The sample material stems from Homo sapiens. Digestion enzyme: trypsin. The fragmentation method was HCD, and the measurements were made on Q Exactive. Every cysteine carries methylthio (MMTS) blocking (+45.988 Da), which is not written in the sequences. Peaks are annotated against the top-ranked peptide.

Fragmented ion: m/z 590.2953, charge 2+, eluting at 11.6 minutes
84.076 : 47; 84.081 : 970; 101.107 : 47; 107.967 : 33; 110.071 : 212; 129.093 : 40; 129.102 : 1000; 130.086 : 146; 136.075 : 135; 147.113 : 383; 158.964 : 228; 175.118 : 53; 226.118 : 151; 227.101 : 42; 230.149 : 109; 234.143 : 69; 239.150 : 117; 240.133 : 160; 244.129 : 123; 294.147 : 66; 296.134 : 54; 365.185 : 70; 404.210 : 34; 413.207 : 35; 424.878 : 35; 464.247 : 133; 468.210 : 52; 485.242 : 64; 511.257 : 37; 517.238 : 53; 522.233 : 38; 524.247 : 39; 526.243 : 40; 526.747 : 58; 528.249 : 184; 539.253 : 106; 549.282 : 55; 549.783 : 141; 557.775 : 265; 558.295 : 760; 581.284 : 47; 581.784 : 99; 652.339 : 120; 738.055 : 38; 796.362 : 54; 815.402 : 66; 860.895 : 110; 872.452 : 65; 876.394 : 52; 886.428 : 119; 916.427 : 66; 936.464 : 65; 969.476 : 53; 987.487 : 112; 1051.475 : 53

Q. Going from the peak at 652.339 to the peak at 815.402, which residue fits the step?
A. Delta = 163.063; match: tyrosine (Y) (residue mass 163.063).

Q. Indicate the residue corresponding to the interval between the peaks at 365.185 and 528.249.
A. It works out to 163.064, which fits tyrosine (Y) (residue mass 163.063).

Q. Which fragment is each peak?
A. 147.113 y1, 294.147 y2, 365.185 y3, 528.249 y4, 936.464 y8, 1051.475 y9, 526.243 y9++, 244.129 b2, 539.253 b5, 652.339 b6, 815.402 b7, 886.428 b8, 517.238 b9++, 129.102 y1-H2O, 130.086 y1-NH3, 230.149 y2-CH4SO, 464.247 y4-CH4SO, 987.487 y9-CH4SO, 226.118 b2-H2O, 227.101 b2-NH3, 522.233 b5-NH3, 969.476 b9-CH4SO, 101.107 a1, 511.257 a5, 558.295 parent-CH4SO++, 581.284 parent-H2O++, 581.784 parent-NH3++, 296.134 internal TGH, 84.081 K-NH3 immonium, 110.071 H immonium, 136.075 Y immonium

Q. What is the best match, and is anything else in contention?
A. KDTGHIYAM[Oxidation]K
How sure: confident, 99%
Could also be: none

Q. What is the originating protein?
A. Serine/threonine-protein kinase 38-like (STK38L, Q9Y2H1), residues 110 to 119.

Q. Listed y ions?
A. y1, y2, y3, y4, y8 and y9.

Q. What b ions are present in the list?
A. b2, b5, b6, b7, b8 and b9.